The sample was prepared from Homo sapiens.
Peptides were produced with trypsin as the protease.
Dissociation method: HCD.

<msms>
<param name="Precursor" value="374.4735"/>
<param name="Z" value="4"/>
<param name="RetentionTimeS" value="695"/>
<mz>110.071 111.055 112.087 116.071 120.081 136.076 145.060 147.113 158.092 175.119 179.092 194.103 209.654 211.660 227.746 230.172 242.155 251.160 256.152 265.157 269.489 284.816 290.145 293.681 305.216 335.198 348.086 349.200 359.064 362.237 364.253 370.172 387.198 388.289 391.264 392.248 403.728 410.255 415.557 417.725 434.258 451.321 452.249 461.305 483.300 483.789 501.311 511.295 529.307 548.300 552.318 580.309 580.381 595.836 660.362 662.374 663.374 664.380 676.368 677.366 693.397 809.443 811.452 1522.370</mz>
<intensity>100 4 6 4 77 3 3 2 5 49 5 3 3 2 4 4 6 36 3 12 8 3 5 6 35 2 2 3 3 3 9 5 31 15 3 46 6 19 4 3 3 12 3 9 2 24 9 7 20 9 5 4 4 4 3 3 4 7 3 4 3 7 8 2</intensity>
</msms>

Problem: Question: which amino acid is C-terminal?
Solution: Arginine, R.

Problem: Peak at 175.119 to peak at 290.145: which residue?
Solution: Difference 115.026, in line with aspartate (D) (residue mass 115.027).

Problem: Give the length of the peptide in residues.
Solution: Length: 7 residues.

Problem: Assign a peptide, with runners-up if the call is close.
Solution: (tmtpro)-SHFK(tmtpro)PDR (prob. 0.99)

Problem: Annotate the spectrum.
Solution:
110.071 → immonium H
112.087 → immonium R-NH3
120.081 → immonium F
158.092 → y1-NH3
175.119 → y1
194.103 → y3++
256.152 → b2-H2O++
265.157 → b2++
290.145 → y2
305.216 → cleaved tag
364.253 → a1
370.172 → y3-NH3
387.198 → y3
392.248 → b1
410.255 → y4++
483.789 → y5++
501.311 → a2
511.295 → b2-H2O
529.307 → b2
552.318 → y6++
580.381 → FK(tmtpro) internal
676.368 → b3

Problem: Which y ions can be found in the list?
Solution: y1, y2, y3, y4, y5 and y6.

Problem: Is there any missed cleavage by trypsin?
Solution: No missed sites.